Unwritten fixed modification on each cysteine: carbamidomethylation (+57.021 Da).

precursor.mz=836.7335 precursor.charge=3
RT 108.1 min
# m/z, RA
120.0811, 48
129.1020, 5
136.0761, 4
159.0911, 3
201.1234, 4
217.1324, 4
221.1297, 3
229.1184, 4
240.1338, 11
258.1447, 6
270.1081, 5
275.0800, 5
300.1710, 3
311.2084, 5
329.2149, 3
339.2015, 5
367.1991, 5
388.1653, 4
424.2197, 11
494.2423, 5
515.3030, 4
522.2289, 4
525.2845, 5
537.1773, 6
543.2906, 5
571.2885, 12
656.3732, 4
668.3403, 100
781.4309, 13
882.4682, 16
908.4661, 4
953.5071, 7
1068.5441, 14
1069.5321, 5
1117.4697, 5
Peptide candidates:
#1 VGTVWINCFDTFDATIPFGGYK (confident, 99%)
Protein: Aldehyde dehydrogenase family 2 member B7d (ADH2B7d, A0A3Q7H4T5); Protein positions: 476-497
Assigned peaks: 367.20 -> y3 | 424.22 -> y4 | 571.29 -> y5 | 668.34 -> y6 | 781.43 -> y7 | 882.47 -> y8 | 953.51 -> y9 | 1068.54 -> y10 | 258.14 -> b3 | 543.29 -> b5 | 656.37 -> b6 | 240.13 -> b3-H2O | 339.20 -> b4-H2O | 525.28 -> b5-H2O | 129.10 -> a2 | 201.12 -> internal TV | 275.08 -> internal NC | 300.17 -> internal WI | 388.17 -> internal INC | 537.18 -> internal NCFD | 120.08 -> imm. F | 136.08 -> imm. Y | 159.09 -> imm. W

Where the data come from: Organism of origin: Solanum lycopersicum. Sample conditions: strain: Micro-Tom; material: stamens from 10 mm floral buds. Proteins were proteolysed with trypsin. Acquisition instrument: Q Exactive.